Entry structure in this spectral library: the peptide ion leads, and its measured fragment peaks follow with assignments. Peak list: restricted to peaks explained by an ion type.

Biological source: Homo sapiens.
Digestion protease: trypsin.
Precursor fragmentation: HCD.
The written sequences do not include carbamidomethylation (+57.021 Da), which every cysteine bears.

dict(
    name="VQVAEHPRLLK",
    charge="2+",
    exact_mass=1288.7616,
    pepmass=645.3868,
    peakList=[(110.0715, 7, "imm. H"), (129.1024, 15, "y1-H2O"), (130.0867, 4, "y1-NH3"), (147.1129, 4, "y1"), (200.1400, 5, "a2"), (211.1085, 36, "b2-NH3"), (228.1342, 100, "b2"), (327.2026, 18, "b3"), (382.2489, 5, "y6++"), (398.2399, 3, "b4"), (482.2914, 6, "y8++"), (529.3836, 4, "y4"), (531.8260, 17, "y9++"), (586.8534, 4, "y10-H2O++"), (587.3417, 6, "y10-NH3++"), (595.8596, 4, "y10++"), (609.4083, 5, "y5-NH3"), (626.4347, 62, "y5"), (664.3398, 7, "b6"), (763.4946, 60, "y6"), (892.5405, 24, "y7"), (963.5706, 54, "y8"), (1062.6395, 65, "y9")]
)
Estimated probability: 0.99